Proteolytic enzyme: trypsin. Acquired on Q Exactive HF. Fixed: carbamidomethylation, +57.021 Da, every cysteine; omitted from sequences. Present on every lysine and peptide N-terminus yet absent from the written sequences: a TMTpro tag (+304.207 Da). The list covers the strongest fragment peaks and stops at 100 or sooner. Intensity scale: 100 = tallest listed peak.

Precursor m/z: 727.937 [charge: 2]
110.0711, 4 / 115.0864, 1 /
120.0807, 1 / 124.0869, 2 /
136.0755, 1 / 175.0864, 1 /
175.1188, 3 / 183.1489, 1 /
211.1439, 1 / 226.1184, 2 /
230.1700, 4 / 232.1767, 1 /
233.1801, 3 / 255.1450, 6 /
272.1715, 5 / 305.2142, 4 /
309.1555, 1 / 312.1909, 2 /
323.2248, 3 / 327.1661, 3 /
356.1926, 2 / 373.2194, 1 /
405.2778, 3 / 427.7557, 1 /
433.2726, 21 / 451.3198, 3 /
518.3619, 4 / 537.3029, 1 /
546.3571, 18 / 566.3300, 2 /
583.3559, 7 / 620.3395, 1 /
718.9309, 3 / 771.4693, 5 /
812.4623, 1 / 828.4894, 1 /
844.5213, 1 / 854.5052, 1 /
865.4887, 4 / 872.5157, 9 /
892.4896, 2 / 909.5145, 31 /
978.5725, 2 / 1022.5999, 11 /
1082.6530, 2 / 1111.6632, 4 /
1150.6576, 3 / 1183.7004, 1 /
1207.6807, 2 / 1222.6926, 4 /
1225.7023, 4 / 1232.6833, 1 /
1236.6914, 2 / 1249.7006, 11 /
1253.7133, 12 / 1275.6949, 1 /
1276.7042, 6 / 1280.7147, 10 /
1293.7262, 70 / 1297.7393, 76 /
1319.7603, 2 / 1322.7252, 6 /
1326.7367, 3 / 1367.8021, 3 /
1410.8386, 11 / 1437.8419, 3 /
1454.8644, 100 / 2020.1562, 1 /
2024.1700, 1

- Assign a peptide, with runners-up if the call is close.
  QLPQTPLTPR
Est. probability: 99%
Next best: none close

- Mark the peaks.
  175.12 = y_1; 272.17 = y_2; 373.22 = y_3; 583.36 = y_5; 812.46 = y_7; 909.51 = y_8; 1022.60 = y_9; 433.27 = b_1; 546.36 = b_2; 771.47 = b_4; 872.52 = b_5; 1082.65 = b_7; 1183.70 = b_8; 255.15 = y_2-NH3; 356.19 = y_3-NH3; 566.33 = y_5-NH3; 892.49 = y_8-NH3; 854.51 = b_5-H2O; 405.28 = a_1; 518.36 = a_2; 844.52 = a_5; 718.93 = precursor-H2O^2; 1454.86 = precursor; 309.16 = int(PQT-H2O); 312.19 = int(TPL); 327.17 = int(PQT); 537.30 = int(PQTPL); 305.21 = tag ion

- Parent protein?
  Voltage-dependent N-type calcium channel subunit alpha-1B (Cacna1b, Q02294), residues 2186 to 2195 (shared; other genes: 1).

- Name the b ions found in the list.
  b1, b2, b4, b5, b7 and b8.